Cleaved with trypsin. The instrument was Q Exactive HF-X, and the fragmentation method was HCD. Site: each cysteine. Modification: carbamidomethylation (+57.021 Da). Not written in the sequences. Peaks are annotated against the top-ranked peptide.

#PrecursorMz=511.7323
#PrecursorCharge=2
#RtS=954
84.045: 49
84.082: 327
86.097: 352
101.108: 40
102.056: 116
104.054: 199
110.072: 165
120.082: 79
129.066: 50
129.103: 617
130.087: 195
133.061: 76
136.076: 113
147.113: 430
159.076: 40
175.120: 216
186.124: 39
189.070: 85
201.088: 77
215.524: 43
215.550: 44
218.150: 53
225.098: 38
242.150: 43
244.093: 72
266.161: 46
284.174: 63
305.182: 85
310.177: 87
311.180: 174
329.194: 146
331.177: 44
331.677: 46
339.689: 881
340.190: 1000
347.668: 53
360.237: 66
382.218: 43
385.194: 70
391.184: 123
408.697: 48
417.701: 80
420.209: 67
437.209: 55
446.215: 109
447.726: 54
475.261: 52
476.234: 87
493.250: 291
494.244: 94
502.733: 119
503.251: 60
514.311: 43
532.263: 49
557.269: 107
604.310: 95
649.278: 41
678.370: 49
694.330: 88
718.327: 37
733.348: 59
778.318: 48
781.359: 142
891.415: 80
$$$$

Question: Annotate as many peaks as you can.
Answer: y1+ +K = 147.113, y3+ +GR = 360.237, y4+ +D = 475.261, y5+ +E = 604.310, y6+ +E = 733.348, y7++ +T = 417.701, y8+ +G = 891.415, y8++ = 446.215, b2+ +MG = 189.070, y1-H2O+ = 129.103, y1-NH3+ = 130.087, y7-H2O++ = 408.697, y8-H2O++ = 437.209, precursor-H2O++ = 502.733, imm. E-H2O = 84.045, imm. K-NH3 = 84.082, imm. K = 101.108, imm. E = 102.056, imm. M = 104.054

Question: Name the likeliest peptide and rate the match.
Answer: {"MGTEEDGRK": "confident, 99%"}
Further peaks fit a co-eluting peptide: AGISHHDSAK, charge 2, m/z 511.75; its peaks: b2+ = 129.066, y2+ = 218.150, b3+ = 242.150, y3+ = 305.182, y4+ = 420.209, y5+ = 557.269, y6+ = 694.330, b7+ = 718.327, y7+ = 781.359